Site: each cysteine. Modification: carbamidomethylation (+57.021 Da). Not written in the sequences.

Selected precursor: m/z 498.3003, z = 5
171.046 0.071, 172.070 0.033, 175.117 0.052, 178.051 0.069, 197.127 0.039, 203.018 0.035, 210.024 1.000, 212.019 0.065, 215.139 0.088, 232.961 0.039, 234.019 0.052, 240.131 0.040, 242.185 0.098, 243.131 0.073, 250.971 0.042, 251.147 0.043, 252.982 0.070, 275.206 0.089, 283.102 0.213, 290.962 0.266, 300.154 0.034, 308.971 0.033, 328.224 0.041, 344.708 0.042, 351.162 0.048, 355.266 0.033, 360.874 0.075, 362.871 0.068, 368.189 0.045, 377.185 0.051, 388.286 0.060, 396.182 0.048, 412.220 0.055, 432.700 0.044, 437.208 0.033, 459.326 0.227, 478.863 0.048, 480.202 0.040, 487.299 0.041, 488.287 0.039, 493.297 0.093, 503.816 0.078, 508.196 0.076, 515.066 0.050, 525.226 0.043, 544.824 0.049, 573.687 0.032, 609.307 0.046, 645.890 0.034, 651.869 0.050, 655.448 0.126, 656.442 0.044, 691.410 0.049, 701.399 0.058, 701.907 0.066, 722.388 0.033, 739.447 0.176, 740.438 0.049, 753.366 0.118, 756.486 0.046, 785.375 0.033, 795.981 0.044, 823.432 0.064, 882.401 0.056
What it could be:
1. EGNLELLKIPNFLHLTPVAIKK (probable)
Modifications: none
Matched intensity: 28%
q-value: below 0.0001
Source protein: Small ribosomal subunit protein mS35 (MRPS35, P82673)
Position in protein: 100-121
Protein's organism: Homo sapiens
Order taken from the database: E1-L7, P10-L13, H14-L15, P17-V18
Identified fragments:
mz,ion
275.206,y2
388.286,y3
459.326,y4
655.448,y6
328.224,y6++
756.486,y7
503.816,y9++
739.447,y13++
493.297,y13+++
795.981,y14++
573.687,y15+++
283.102,b3-H2O
396.182,b4-H2O
525.226,b5-H2O
355.266,internal LLK
609.307,internal PNFLH
722.388,internal PNFLHL

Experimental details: Species in the dataset: Homo sapiens and Mus musculus. Protein digestion was performed with trypsin. Instrument used: Q Exactive.